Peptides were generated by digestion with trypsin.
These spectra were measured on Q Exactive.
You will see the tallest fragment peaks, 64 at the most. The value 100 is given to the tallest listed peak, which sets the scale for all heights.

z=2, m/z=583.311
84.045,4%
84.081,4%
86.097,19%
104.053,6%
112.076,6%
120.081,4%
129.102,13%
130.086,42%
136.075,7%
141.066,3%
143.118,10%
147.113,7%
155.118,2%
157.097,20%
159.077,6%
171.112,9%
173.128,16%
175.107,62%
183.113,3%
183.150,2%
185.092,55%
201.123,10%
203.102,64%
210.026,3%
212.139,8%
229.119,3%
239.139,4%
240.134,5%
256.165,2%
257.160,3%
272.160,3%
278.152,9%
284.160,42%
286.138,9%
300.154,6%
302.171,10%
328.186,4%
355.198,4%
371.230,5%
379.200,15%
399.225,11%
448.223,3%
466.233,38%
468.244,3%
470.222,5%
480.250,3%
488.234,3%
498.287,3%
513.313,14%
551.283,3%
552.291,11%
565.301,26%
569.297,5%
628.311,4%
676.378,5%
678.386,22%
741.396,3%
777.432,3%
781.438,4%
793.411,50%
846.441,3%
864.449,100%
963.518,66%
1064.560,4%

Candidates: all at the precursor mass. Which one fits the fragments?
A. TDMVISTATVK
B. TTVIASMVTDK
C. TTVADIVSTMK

Answer: C, TTVADIVSTMK. b and y ions with a match: 2 for A, 6 for B and 13 for C.

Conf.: firm
Peak identities:
y8: 864.449
y9: 963.518
b2: 203.102
a2: 175.107
b2-H2O: 185.092
y7: 793.411
b3-H2O: 284.160
y1-NH3: 130.086
y4: 466.233
y5: 565.301
y6: 678.386
imm L/I: 86.097
TV-CO internal: 173.128
y3: 379.200
y1-H2O: 129.102
VADI internal: 399.225
VA-CO internal: 143.118
TV internal: 201.123
b3: 302.171
VA internal: 171.112
VAD internal: 286.138
y2: 278.152
y1: 147.113
ADI internal: 300.154
imm M: 104.053
b5-H2O: 470.222
DIV internal: 328.186
imm K-NH3: 84.081
b4-H2O: 355.198
y10: 1064.560
TVA internal: 272.160
b5: 488.234
y8-H2O: 846.441
DI internal: 229.119
y4-H2O: 448.223
TV-H2O internal: 183.113